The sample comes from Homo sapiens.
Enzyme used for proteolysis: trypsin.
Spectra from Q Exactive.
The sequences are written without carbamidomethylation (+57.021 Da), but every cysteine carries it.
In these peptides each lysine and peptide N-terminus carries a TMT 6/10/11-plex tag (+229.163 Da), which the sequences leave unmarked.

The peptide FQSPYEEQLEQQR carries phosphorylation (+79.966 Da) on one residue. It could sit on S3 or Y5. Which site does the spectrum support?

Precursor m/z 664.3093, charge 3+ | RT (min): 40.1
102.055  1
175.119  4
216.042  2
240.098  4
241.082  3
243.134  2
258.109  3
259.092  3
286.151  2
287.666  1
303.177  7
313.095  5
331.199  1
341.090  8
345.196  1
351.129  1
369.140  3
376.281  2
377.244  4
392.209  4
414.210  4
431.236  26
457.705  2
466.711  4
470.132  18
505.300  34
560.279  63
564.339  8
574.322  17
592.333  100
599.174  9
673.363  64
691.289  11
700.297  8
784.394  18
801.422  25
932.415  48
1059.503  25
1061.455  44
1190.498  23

Looking at b(3) at 592.333 and y(10)^2 at 700.297, the match is with Y5, not with S3. Site = Y5; peptide = FQSPY(ph)EEQLEQQR.

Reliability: near certain, 99%
Peak labels:
175.12 → y(1)
303.18 → y(2)
431.24 → y(3)
560.28 → y(4)
673.36 → y(5)
801.42 → y(6)
1059.50 → y(8)
700.30 → y(10)^2
505.30 → b(2)
592.33 → b(3)
932.42 → b(5)
1061.46 → b(6)
1190.50 → b(7)
286.15 → y(2)-NH3
414.21 → y(3)-NH3
784.39 → y(6)-NH3
392.21 → y(6)-H2O^2
691.29 → y(10)-H2O^2
574.32 → b(3)-H2O
564.34 → a(3)
240.10 → internal EQ-H2O
241.08 → internal EE-H2O
243.13 → internal LE
258.11 → internal EQ
259.09 → internal EE
313.10 → internal PY(ph)-CO
341.09 → internal PY(ph)
470.13 → internal PY(ph)E
599.17 → internal PY(ph)EE
102.06 → immonium E
216.04 → immonium Y(ph)